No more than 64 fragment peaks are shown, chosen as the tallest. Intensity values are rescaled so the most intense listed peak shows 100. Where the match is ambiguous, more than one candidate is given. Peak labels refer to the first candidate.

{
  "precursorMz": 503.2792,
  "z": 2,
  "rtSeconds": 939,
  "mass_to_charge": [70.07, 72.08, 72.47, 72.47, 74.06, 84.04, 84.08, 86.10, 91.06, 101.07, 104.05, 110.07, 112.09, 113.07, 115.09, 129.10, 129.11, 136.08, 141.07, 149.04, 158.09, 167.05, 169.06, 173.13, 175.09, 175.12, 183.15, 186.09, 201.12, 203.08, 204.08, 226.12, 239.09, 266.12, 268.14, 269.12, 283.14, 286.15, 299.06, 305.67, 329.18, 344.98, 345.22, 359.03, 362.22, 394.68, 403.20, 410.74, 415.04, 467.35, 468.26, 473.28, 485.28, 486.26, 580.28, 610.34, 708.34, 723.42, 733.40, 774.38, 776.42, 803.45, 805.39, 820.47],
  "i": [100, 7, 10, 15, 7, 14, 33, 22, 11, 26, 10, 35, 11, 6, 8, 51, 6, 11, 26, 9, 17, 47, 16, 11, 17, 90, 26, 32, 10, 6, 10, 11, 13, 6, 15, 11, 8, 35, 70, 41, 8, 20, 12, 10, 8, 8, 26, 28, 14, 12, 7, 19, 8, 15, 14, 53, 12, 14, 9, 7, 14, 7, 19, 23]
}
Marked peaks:
70.07: Imm-P
84.04: Imm-Q-NH3
86.10: Imm-L/I
101.07: Imm-Q
110.07: Imm-H
112.09: Imm-R-NH3
158.09: a2
169.06: b2-NH3
175.12: y1
186.09: b2
266.12: int(HQ)
283.14: b3
305.67: y5++
345.22: y3
362.22: y6++
410.74: y7++
473.28: y4
610.34: y5
723.42: y6
803.45: y7-NH3
820.47: y7
Candidate sequences: {"ANPLHQGLR": 0.99}
Elemental formula: C43H72N16O12
Error: -7.7 ppm
Cleavages seen: 6 of 8
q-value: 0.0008
From protein: Putative Glutathione transferase FosA (NITMOv2_4525, A0A0K2GJ72)
Location: 2-10
Precursor neutral mass: 1004.544 Da
Order not fixed by the main ion series: A1-N2, G7-L8

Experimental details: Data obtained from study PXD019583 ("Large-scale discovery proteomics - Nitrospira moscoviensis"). The sample originates from Nitrospira moscoviensis. Deep discovery proteomics of the nitrite-oxidizing bacterium Nitrospira moscoviensis grown on nitrite in a membrane bioreactor, to confirm expression of a genome-scale metabolic model. A soluble/whole-cell protein digest was split into 8 high pH reversed-phase fractions, and a membrane protein fraction was digested with five protease schemes; each was injected in duplicate. Sample details: run type: fraction series; strain: M-1; genome: NZ_CP011801.1; material: cells; medium: NOB mineral salts medium with nitrite; setting: membrane bioreactor, steady state; extract: soluble protein fraction, high pH reversed-phase fractionated; fraction: high pH fraction 3. Proteins were cut into peptides with trypsin. The experiment used Q Exactive as its mass spectrometer.